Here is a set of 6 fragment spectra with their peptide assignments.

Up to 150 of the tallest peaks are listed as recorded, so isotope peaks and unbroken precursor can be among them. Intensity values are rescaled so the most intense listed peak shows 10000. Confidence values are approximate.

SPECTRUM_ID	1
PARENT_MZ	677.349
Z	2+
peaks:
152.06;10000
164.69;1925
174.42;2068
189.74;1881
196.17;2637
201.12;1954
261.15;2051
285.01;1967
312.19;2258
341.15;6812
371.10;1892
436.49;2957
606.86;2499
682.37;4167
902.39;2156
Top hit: TPLVEAAPENAIE, 90%
Fragment matches: b7+ 682.37 | b3+ 312.19 | y2+ 261.15

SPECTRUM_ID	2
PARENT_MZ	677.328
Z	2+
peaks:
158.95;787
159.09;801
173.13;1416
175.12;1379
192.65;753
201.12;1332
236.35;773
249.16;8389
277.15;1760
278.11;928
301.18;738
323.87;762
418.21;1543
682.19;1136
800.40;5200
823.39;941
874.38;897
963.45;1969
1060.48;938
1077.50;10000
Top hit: YLNYTYTPYR, 90%
Fragment matches: y8+ 1077.50 | a2+ 249.16 | y6+ 800.40 | y7+ 963.45 | b2+ 277.15 | y3-NH3+ 418.21 | y1+ 175.12 | y8-NH3+ 1060.48 | internal-NY 278.11

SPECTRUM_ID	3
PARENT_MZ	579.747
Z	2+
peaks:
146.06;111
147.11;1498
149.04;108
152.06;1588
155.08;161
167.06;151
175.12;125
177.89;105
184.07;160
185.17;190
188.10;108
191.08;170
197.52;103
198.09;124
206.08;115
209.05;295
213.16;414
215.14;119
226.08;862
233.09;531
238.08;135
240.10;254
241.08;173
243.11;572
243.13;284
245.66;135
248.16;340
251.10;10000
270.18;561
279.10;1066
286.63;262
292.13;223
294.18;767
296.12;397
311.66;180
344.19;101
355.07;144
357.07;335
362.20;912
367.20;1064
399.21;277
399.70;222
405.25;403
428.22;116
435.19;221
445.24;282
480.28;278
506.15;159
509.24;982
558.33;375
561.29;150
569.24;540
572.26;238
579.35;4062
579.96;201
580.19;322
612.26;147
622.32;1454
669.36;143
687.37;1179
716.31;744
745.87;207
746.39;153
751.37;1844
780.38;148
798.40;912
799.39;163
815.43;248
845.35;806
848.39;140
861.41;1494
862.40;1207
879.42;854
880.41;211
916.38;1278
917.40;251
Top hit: NQAEFC[+57.0215]DFK, 99%
Fragment matches: y1+ 147.11 | y7+ 916.38 | b2-NH3+ 226.08 | y6+ 845.35 | y2+ 294.18 | y5+ 716.31 | b2+ 243.11 | y4+ 569.24

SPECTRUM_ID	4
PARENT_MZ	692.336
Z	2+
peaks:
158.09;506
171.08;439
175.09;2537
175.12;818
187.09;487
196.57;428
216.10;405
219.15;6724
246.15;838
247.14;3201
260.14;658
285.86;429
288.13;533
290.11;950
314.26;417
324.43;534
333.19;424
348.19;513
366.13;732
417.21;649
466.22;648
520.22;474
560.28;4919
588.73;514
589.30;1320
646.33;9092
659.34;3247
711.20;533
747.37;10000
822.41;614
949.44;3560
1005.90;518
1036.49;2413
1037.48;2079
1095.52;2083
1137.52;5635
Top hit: FVNSAEGKSMSAR, 90%
Fragment matches: a2+ 219.15 | y11+ 1137.52 | b2+ 247.14 | y2+ 246.15 | y1+ 175.12 | b8++ 417.21 | y1-NH3+ 158.09 | y3+ 333.19

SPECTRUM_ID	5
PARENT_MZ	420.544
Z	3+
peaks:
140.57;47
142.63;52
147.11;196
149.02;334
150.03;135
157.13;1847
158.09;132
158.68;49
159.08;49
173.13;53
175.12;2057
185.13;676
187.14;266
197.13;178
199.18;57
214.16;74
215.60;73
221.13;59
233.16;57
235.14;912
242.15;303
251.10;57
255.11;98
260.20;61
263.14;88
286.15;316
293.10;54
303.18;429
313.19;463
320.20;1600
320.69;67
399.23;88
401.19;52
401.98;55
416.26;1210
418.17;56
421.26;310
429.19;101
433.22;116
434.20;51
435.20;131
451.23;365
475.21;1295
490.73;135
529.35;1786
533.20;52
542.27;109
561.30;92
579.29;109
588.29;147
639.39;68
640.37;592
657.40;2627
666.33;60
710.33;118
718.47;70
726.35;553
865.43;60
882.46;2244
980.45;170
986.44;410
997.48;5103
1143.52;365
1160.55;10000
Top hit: VYDRFQFER, 99%
Fragment matches: y8+ 1160.55 | y7+ 997.48 | y6+ 882.46 | y1+ 175.12 | a2+ 235.14 | y5+ 726.35 | y8-NH3+ 1143.52 | y3+ 451.23 | y2-H2O+ 286.15 | y7-NH3+ 980.45 | y7-NH3++ 490.73 | y1-NH3+ 158.09 | internal-YDR 435.20 | y3-H2O+ 433.22 | y4+ 579.29 | b2+ 263.14 | y6-NH3+ 865.43 | y3-NH3+ 434.20

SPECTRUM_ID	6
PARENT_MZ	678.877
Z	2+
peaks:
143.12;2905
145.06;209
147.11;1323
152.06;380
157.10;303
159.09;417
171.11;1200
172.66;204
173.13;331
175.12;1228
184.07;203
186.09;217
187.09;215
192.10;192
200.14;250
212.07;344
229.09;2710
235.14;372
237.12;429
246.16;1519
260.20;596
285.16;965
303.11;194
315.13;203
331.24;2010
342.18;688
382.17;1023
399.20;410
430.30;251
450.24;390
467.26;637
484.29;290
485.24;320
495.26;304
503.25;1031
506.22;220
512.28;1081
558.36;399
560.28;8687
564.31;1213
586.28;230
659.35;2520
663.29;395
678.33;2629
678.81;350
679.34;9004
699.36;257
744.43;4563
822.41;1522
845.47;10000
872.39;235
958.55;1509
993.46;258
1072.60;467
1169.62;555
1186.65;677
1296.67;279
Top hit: AVNNLTGEQVALK, 99%
Fragment matches: y8+ 845.47 | y7+ 744.43 | a2+ 143.12 | internal-NN 229.09 | y3+ 331.24 | y9+ 958.55 | y1+ 147.11 | b2+ 171.11 | b5+ 512.28 | b4-NH3+ 382.17 | b3+ 285.16 | internal-NNL 342.18 | y11+ 1186.65 | y2+ 260.20 | y11-NH3+ 1169.62 | y10+ 1072.60 | b4+ 399.20 | y5+ 558.36 | b5-NH3+ 495.26 | a5+ 484.29 | y4+ 430.30 | internal-GEQ 315.13

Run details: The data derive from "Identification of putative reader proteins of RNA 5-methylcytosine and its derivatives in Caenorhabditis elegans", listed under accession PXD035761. Taxonomy: Caenorhabditis elegans. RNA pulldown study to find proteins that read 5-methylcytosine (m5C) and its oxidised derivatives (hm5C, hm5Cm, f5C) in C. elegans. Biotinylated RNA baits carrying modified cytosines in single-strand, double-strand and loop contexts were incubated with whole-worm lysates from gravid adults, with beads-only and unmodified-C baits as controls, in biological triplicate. Peptides were produced with trypsin as the protease. Run on Q Exactive. Where isotope peaks gave a fragment's charge, it was converted to its singly charged m/z.